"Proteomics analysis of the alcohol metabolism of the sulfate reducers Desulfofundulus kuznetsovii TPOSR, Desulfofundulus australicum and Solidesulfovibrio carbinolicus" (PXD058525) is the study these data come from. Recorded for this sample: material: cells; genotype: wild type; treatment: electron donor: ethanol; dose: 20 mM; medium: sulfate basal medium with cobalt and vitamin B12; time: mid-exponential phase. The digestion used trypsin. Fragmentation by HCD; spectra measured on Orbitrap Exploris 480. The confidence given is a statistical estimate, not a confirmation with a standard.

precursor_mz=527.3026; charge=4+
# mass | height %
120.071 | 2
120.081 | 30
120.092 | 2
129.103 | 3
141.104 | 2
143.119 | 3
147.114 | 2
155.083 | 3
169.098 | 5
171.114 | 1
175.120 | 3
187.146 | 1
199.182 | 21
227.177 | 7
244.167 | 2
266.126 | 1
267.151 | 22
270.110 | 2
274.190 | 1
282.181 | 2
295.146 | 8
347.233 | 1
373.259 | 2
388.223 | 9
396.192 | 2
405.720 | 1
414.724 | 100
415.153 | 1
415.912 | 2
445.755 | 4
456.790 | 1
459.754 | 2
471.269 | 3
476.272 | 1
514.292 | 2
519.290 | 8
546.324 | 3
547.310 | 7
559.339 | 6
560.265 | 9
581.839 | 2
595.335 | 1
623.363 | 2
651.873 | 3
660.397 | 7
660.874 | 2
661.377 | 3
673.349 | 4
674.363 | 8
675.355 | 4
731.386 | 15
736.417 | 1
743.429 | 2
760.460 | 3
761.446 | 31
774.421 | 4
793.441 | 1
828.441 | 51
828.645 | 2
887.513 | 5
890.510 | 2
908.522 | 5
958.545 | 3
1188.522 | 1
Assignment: AGHKPLFLLGGATGLIGDPSGK
How sure: strong, 90%
Other possibilities: n/a
Mass error: +8.5 ppm; Cleavages seen: 9 of 21; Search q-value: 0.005; Protein match: Tyrosine--tRNA ligase (tyrS, A0A4P6HU74); Location: 61-82; Observed mass: 2105.181 Da; Stretches of unproven order: A1-H3, K4-G11, T13-G14, G17-D18, S20-G21
Peak labels:
y1 147.114
y4 388.223
y6 560.265
y7 673.349
b3 266.126
b11++ 546.324
b12++ 581.839
b14++ 660.874
b19++ 908.522
y1-H2O 129.103
b13-H2O++ 623.363
b14-H2O++ 651.873
immonium F 120.081
b14++ iso1 661.377
Probably co-isolated: FFTLAEVTK (2+), giving b2 295.146, y3 347.233, b3 396.192, y4 476.272, y5 547.310, y6 660.397, y7 761.446